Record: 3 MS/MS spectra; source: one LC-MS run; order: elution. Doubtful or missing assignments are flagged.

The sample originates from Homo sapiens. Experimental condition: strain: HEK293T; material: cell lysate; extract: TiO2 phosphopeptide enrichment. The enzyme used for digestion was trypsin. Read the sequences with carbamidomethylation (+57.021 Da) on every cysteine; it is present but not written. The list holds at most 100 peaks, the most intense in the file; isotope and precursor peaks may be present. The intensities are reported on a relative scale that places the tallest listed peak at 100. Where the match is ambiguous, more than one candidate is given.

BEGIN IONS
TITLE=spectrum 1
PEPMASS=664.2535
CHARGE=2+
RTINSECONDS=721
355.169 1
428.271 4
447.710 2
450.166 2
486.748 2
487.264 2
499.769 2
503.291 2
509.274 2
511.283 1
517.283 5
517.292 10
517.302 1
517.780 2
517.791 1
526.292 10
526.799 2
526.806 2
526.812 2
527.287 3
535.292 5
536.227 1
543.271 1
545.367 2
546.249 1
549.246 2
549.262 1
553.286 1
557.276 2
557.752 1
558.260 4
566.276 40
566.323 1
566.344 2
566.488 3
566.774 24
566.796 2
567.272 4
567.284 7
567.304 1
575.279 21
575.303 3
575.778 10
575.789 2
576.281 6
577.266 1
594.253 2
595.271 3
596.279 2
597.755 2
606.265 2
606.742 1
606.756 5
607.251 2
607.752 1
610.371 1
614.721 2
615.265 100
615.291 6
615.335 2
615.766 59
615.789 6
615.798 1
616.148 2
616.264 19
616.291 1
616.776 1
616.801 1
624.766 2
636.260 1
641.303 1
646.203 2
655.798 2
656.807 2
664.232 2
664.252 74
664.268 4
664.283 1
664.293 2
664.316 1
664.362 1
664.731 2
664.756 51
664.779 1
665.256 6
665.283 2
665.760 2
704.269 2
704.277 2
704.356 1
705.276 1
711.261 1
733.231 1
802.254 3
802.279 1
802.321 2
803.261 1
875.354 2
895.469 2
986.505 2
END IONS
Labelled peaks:
| m/z | ion |
|---|---|
| 355.169 | b3-H3PO4 |
| 428.271 | y3 |
| 577.266 | y4-H2O |
| 595.271 | y4 |
| 596.279 | y4 isotope |
| 610.371 | y5-H3PO4 |
| 615.265 | precursor-H3PO4++ |
| 615.766 | precursor-H3PO4++ isotope |
| 664.252 | precursor++ |
| 733.231 | b5 |
| 802.254 | b6-H3PO4 |
| 803.261 | b6-H3PO4 isotope |
| 875.354 | y6 |
Proposed peptide: RS[Phospho]ES[Phospho]LS[Phospho]PRR - low

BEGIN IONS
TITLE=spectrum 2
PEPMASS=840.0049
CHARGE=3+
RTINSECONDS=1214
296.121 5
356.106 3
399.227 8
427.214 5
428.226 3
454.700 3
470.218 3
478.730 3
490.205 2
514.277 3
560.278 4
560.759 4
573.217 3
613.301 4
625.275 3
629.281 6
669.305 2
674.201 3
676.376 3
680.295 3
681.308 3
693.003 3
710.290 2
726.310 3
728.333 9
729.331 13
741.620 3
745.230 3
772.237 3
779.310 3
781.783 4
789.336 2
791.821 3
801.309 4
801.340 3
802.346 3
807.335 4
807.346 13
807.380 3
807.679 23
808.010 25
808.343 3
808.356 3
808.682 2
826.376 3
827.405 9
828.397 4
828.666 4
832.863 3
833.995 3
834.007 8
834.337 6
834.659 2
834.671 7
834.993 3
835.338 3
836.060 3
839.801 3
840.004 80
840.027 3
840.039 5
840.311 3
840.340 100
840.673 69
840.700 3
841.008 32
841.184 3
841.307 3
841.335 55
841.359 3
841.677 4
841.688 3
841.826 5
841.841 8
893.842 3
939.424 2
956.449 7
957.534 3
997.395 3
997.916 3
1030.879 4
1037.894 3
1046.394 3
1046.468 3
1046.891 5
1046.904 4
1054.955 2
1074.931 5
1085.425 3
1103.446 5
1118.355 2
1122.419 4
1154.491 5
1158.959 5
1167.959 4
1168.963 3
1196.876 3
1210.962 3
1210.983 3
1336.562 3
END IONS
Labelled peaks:
| m/z | ion |
|---|---|
| 296.121 | b3-H2O |
| 399.227 | a4 |
| 427.214 | b4 |
| 470.218 | y8-NH3++ |
| 478.730 | y8++ |
| 613.301 | y5 |
| 629.281 | b6 |
| 728.333 | y6 |
| 807.346 | precursor-H3PO4+++ |
| 807.679 | precursor-H3PO4+++ isotope |
| 808.010 | precursor-H3PO4+++ 2nd isotope |
| 808.343 | precursor-H3PO4+++ 3rd isotope |
| 827.405 | y7 |
| 833.995 | precursor-H2O+++ |
| 840.004 | precursor+++ |
| 939.424 | y8-NH3 |
| 956.449 | y8 |
| 997.395 | y18-H3PO4++ |
| 1037.894 | y18-NH3++ |
| 1046.394 | y18++ |
| 1046.891 | y18++ isotope |
| 1046.904 | y18++ isotope |
| 1085.425 | b11-H3PO4 |
| 1122.419 | b20++ |
| 1158.959 | y20-NH3++ |
| 1210.962 | y21++ |
Proposed peptide: PSEISDSQGS[Phospho]DSEYEVDSNHQK - low; alternatively PSEISDSQGSDS[Phospho]EYEVDSNHQK - very low; alternatively PSEISDS[Phospho]QGSDSEYEVDSNHQK - very low
The peaks do not settle the modification site.

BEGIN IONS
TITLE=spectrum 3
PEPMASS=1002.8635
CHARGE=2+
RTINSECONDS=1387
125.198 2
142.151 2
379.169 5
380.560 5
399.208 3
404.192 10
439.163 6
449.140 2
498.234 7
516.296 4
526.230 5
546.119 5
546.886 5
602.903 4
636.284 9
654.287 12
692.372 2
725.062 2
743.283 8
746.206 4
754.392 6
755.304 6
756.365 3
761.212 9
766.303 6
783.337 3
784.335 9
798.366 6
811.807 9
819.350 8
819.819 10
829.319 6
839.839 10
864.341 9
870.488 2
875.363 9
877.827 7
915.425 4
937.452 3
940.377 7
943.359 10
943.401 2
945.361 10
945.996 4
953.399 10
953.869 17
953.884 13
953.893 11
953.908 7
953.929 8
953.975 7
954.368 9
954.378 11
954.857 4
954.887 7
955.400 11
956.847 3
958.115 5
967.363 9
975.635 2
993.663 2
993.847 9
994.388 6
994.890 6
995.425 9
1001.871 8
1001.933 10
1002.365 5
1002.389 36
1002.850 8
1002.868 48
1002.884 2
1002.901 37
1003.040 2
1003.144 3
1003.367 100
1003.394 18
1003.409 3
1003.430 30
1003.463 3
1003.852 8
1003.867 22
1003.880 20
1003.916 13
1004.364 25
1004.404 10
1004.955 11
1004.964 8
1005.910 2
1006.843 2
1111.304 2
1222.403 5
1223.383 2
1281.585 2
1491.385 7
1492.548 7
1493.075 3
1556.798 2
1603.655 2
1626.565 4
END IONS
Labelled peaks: no assignments
Proposed peptide: no reliable match